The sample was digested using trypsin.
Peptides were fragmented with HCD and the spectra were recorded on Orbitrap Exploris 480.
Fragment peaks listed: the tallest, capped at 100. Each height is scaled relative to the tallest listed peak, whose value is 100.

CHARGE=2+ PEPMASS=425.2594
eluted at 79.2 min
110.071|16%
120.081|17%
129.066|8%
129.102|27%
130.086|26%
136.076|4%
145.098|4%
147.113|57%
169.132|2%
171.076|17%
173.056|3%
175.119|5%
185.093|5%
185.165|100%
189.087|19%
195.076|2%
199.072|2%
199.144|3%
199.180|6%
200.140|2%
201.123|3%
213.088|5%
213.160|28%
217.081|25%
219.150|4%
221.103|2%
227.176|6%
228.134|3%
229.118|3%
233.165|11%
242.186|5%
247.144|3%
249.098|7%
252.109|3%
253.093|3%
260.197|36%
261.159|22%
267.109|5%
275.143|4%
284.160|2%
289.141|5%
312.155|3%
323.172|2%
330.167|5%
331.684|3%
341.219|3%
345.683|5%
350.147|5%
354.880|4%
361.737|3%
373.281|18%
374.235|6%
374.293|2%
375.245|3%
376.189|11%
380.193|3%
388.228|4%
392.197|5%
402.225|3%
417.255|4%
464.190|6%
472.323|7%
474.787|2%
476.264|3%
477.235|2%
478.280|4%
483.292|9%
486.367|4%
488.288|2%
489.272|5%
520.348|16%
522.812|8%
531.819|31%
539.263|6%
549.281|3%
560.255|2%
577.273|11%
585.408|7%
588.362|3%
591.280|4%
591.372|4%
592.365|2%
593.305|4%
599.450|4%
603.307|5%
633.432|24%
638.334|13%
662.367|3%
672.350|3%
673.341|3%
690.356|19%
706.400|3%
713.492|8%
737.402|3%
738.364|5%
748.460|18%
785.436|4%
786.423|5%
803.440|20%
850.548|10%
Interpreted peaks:
y1	147.113
y2	260.197
y3	373.281
y4	520.348
y5	633.432
y6	748.460
b2	217.081
b3	330.167
b4	477.235
y1-H2O	129.102
y1-NH3	130.086
y2-H2O	242.186
b2-H2O	199.072
b3-H2O	312.155
a2	189.087
internal DLF	376.189
internal DLFI	489.272
imm F	120.081
Matches:
- TDLFILK - 0.99
Modifications: none
Monoisotopic mass: 848.5008 Da
Mass error: +4.1 ppm
Matched intensity: 35%
Bonds covered: 6 of 6
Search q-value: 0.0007
Neutral mass: 848.504 Da
Stretches of unproven order: none
Another precursor seems to contribute: VLPDHNLLLIK, charge 3, m/z 425.60; its peaks: b2 213.160, y4 486.367, y5 599.450, y6 713.492, y7 850.548